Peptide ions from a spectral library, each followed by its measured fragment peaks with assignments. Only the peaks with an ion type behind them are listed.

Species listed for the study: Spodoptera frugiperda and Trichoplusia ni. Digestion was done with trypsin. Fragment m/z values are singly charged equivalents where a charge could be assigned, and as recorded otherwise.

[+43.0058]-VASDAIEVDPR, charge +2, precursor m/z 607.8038
143.0815 206 b(1)
158.0928 36 y(1)-NH3
175.1189 202 y(1)
214.1187 161 b(2)
255.1467 45 y(2)-NH3
272.1721 999 y(2)
274.1039 50 ASD internal
345.1407 58 ASDA internal
487.2144 47 b(5)
615.3132 199 y(5)
799.4382 148 y(7)
914.4591 134 y(8)
1001.4958 208 y(9)
1072.5327 171 y(10)
Assignment confidence: probable, 90%

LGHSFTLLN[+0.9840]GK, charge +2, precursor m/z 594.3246
129.1026 478 y(1)-H2O
130.0860 104 y(1)-NH3
147.1128 148 y(1)
187.1079 385 y(2)-NH3
204.1345 727 y(2)
308.1720 414 b(3)
319.1616 851 y(3)
432.2466 265 y(4)
500.2621 115 y(9)-H2O²⁺
537.7853 138 y(10)²⁺
585.3232 144 precursor-H2O²⁺
643.3203 141 b(6)
646.3780 117 y(6)
738.4011 230 b(7)-H2O
793.4465 128 y(7)
862.4720 127 y(8)-H2O
880.4792 639 y(8)
1017.5336 669 y(9)
1187.6388 999 precursor
Assignment confidence: secure, 98%

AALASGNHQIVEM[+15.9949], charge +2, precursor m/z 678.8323
143.0810 155 b(2)
166.0537 879 y(1)
256.1668 612 b(3)
277.0854 999 y(2)-H2O
295.0945 257 y(2)
394.1661 137 y(3)
833.4058 105 b(9)-NH3
850.4212 656 b(9)
963.4968 639 b(10)
1030.4719 394 y(9)
1062.5762 699 b(11)
1101.5093 300 y(10)
1191.6040 189 b(12)
Assignment confidence: secure, 99%

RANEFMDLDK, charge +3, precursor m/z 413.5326
120.0810 674 F immonium
129.1026 78 y(1)-H2O
130.0864 53 y(1)-NH3
147.1131 127 y(1)
200.1507 14 a(2)
201.1234 102 DL-CO internal
211.1200 11 b(2)-NH3
219.0796 19 MD-CO internal
227.6065 15 b(4)-NH3²⁺
228.1459 55 b(2)
229.1186 49 DL internal
244.1292 31 y(2)-H2O
245.1135 20 y(2)-NH3
247.0750 98 MD internal
262.1397 359 y(2)
314.1928 58 a(3)
325.1614 31 b(3)-NH3
342.1888 350 b(3)
344.1465 26 DLD internal
360.1586 20 MDL internal
375.2241 196 y(3)
394.1420 23 FMD internal
443.2364 490 a(4)
453.2214 14 b(4)-H2O
454.2059 93 b(4)-NH3
471.2314 999 b(4)
475.1872 44 MDLD internal
490.2512 354 y(4)
590.3008 75 a(5)
601.2759 55 b(5)-NH3
618.3005 251 b(5)
621.2916 370 y(5)
768.3615 55 y(6)
864.3674 13 b(7)
Assignment confidence: secure, 99%

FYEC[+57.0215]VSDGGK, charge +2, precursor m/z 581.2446
120.0811 516 F immonium
129.1023 175 y(1)-H2O
130.0863 212 y(1)-NH3
136.0759 499 Y immonium
147.1129 506 y(1)
204.1338 38 y(2)
261.1558 195 y(3)
265.1183 28 YE-CO internal
283.1444 999 a(2)
290.0799 33 EC[+57.0215] internal
293.1120 43 YE internal
311.1388 178 b(2)
353.1475 46 y(7)-NH3²⁺
376.1863 34 y(4)
463.2160 338 y(5)
562.2825 197 y(6)
722.3165 464 y(7)
833.3409 273 y(8)-H2O
851.3571 970 y(8)
1014.4135 229 y(9)
Assignment confidence: probable, 90%

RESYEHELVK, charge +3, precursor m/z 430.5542
129.1026 212 y(1)-H2O
130.0866 199 y(1)-NH3
136.0761 83 Y immonium
147.1133 254 y(1)
246.1802 63 y(2)
313.1864 78 y(5)²⁺
373.1822 60 b(3)
380.1910 52 HEL internal
392.6731 42 b(6)-H2O²⁺
488.3079 43 y(4)
508.2516 79 a(4)
536.2501 126 b(4)
625.3640 53 y(5)
637.2913 112 a(5)
665.2892 480 b(5)
774.3567 102 a(6)
802.3492 509 b(6)
903.3980 167 a(7)
931.3918 999 b(7)
1016.4812 88 a(8)
1044.4752 216 b(8)
1289.6455 117 precursor
Assignment confidence: secure, 99%